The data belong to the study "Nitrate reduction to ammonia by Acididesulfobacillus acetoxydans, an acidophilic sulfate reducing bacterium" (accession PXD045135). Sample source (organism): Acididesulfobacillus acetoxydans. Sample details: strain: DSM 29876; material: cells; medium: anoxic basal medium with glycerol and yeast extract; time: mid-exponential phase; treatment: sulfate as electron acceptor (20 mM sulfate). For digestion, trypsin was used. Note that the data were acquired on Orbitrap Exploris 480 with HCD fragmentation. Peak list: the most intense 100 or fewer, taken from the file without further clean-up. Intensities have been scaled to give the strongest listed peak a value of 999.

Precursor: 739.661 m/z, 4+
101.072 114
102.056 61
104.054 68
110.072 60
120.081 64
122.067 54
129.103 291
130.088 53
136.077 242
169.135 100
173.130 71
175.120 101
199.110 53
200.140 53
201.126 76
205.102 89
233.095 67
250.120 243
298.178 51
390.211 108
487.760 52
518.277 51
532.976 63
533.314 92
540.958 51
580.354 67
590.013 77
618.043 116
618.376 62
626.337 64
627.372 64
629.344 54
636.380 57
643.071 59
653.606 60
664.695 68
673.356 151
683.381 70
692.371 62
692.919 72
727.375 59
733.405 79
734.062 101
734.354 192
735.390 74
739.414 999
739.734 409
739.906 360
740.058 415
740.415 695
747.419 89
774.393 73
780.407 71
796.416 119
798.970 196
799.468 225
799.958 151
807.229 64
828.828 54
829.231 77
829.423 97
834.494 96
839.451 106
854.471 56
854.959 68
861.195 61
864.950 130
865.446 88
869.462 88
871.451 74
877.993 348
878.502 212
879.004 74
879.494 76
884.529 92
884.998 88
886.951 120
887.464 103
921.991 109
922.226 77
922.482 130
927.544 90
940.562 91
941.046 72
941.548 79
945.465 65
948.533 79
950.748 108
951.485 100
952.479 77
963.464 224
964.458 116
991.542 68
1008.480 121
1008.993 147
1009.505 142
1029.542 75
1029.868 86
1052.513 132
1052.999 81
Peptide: TPVGSFGGALSQVSAPDLGALTIRESIRR
Assignment confidence: 90%
Formula: C128H215N39O41
Theoretical neutral mass: 2954.5938 Da
Explained intensity: 20%
From protein: Acetyl-CoA acetyltransferase (DEACI_1120, A0A8S0XVR6)
Observed mass: 2954.615 Da
Order not fixed by the main ion series: T1-P2, G4-A9, P16-D17, G19-R28
Fragment annotation: {"101.07": "imm(Q)", "102.06": "imm(E)", "120.08": "imm(F)", "175.12": "y1", "199.11": "b2", "298.18": "b3", "532.98": "y14+++", "533.31": "y14+++ 13C", "627.37": "y11-H2O++", "636.38": "y11++", "692.92": "y12++", "735.39": "precursor-NH3++++", "774.39": "b9", "798.97": "y14++", "799.47": "y6-NH3", "834.49": "y15++", "869.46": "b10-H2O", "877.99": "y16++", "878.50": "y16++ 13C", "879.00": "y16++ 13C2", "887.46": "b10", "927.54": "y17++", "991.54": "y18++"}